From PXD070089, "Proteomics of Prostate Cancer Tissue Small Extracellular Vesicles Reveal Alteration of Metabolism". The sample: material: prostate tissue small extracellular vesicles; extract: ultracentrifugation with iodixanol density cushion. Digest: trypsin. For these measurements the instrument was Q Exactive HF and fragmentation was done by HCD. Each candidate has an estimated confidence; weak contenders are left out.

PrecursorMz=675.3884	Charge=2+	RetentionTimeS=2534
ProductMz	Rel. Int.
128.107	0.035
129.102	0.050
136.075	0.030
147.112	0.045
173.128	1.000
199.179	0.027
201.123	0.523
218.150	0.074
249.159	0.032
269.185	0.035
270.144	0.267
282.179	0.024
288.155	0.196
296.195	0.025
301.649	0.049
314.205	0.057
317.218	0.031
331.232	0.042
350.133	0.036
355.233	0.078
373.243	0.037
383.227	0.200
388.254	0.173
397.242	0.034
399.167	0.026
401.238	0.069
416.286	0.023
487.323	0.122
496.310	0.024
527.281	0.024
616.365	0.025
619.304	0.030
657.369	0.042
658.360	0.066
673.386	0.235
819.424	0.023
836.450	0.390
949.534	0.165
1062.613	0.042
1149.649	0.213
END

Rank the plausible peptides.
TVSLIYGEVGLAK (confidence 0.99)

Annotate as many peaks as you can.
y1 147.112; y2 218.150; y3 331.232; y4 388.254; y5 487.323; y6 616.365; y7 673.386; y8 836.450; y9 949.534; y10 1062.613; y11 1149.649; b2 201.123; b3 288.155; b4 401.238; y1-H2O 129.102; y3-NH3 314.205; y8-NH3 819.424; b3-H2O 270.144; b4-H2O 383.227; b5-H2O 496.310; a2 173.128; a4 373.243; internal YGE 350.133; imm. Y 136.075

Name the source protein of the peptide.
Mucin-2 (Fcgbpl1, E9PVG8), residues 123 to 135.